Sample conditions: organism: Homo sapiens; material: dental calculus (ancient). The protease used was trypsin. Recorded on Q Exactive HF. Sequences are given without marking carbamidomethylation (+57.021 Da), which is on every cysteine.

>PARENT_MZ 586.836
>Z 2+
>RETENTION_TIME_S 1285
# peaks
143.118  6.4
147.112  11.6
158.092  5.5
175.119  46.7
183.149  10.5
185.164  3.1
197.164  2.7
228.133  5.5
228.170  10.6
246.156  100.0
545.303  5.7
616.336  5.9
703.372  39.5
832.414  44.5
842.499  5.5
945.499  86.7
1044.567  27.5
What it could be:
- KVLESAIAN(+0.98)AR | 50%
- KVIESAIAN(+0.98)AR | 50%
I/L variants: identical fragment masses.
Peak assignments (best match): y1-NH3 158.092 | y1 175.119 | b2 228.170 | y2 246.156 | y5 545.303 | y6 616.336 | y7 703.372 | y8 832.414 | y9 945.499 | y10 1044.567